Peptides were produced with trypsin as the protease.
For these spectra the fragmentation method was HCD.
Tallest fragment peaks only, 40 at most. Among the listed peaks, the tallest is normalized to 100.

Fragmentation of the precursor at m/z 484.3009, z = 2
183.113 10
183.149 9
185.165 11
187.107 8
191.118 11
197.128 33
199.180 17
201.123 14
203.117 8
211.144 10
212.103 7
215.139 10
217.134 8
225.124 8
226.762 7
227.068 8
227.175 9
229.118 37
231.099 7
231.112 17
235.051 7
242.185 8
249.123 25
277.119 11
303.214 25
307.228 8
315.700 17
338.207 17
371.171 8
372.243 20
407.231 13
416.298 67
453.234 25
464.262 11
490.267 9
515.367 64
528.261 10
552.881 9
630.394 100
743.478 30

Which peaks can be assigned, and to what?
- 197.128: a2
- 199.180: internal LL-CO
- 201.123: internal LD-CO
- 225.124: b2
- 227.175: internal LL
- 229.118: internal LD
- 242.185: internal LK
- 303.214: y2
- 315.700: y5^2
- 338.207: b3
- 372.243: y6^2
- 416.298: y3
- 453.234: b4
- 515.367: y4
- 630.394: y5
- 743.478: y6

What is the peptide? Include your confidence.
(-17.03)-QLLDVLKR, 99%

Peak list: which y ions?
y2, y3, y4, y5 and y6.

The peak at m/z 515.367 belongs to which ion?
The peak at m/z 515.367 comes from y4, that is, the last 4 residues (VLKR), charge 1+.

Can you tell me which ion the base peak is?
The peak at m/z 630.394 belongs to y5, i.e. the last 5 residues (DVLKR), charge 1+.

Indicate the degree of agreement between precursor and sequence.
With a calculated m/z of 484.3004, the error comes to +1.1 ppm.